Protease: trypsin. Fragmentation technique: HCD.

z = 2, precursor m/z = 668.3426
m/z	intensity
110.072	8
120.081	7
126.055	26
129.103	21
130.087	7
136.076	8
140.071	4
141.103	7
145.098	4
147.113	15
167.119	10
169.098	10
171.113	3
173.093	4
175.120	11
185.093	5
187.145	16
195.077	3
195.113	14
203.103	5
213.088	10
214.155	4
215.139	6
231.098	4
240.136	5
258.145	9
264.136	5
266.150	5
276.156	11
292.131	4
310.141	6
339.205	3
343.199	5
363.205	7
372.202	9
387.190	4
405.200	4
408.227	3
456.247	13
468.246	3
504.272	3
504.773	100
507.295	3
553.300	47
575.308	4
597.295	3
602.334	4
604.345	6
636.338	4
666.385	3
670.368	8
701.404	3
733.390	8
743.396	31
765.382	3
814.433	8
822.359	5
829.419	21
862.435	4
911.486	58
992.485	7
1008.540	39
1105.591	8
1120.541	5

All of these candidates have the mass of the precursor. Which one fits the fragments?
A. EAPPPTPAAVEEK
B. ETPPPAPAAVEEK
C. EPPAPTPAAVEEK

B
Tally of matched b and y ions: 7 for A, 15 for B and 7 for C.

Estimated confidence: very strong, 99%
Assignments:
129.10 y1-H2O
130.09 y1-NH3
141.10 int PA-CO
147.11 y1
167.12 int PP-CO
169.10 int PA
171.11 int AV
195.11 int PP
203.10 a2
213.09 b2-H2O
231.10 b2
240.14 int APA
258.15 y2-H2O
266.15 int PPA
276.16 y2
310.14 b3-H2O
339.21 int PAAV
363.21 int PPPA
372.20 y7(2+)
387.19 y3-H2O
405.20 y3
408.23 int PAPAA
456.25 y9(2+)
468.25 int PAAVE
504.27 y4
504.77 y10(2+)
507.30 int PAPAAV
553.30 y11(2+)
575.31 y5
743.40 y7
814.43 y8
911.49 y9
1008.54 y10
1105.59 y11